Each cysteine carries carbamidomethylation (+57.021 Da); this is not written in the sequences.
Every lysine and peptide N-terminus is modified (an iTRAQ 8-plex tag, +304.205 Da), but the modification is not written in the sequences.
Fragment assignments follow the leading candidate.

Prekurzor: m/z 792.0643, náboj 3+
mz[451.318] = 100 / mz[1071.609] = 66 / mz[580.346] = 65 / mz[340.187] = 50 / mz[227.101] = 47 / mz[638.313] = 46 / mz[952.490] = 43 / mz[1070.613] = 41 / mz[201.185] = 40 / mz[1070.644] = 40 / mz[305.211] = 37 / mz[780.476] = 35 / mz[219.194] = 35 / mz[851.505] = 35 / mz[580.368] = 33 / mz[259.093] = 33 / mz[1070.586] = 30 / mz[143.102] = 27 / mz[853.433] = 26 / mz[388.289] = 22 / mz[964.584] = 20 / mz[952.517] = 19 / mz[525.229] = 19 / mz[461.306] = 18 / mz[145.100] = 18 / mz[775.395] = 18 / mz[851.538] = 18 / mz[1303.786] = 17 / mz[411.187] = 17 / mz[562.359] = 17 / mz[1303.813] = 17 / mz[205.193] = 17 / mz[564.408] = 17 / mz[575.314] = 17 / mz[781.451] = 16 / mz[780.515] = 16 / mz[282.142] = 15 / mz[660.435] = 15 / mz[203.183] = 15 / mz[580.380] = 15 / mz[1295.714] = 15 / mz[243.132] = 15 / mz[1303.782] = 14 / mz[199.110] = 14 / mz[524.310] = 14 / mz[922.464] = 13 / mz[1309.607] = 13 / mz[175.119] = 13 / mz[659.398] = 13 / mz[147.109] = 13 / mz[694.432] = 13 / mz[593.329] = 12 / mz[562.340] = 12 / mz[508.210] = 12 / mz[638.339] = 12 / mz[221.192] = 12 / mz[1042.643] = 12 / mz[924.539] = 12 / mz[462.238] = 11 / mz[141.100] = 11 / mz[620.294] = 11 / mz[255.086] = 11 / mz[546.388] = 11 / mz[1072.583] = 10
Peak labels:
580.346 → b2
305.211 → whole tag
853.433 → b5
952.517 → b6
775.395 → y7
575.314 → y5
922.464 → y8
1309.607 → y11
175.119 → y1
562.340 → b2-H2O
462.238 → y4
Possible identities: {"FQESGVIEEEFAEIGTER": 0.90}
Mods: only the fixed ones | Elemental formula: C97[13C]7H160N25[15N]O37 | Calculated mass: 2373.1643 Da | Bond coverage: 9 of 17 | Neutral mass: 2373.171 Da | Order taken from the database: F1-Q2, E3-G5, A12-E13, G15-E17

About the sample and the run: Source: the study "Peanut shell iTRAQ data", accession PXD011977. organism=Arachis hypogaea. The sample: run type: fraction series; material: shell; extract: high-pH reversed-phase peptide fraction; itraq channels: mixed treatment conditions. Protease for the digest: trypsin. The instrument used was TripleTOF 5600.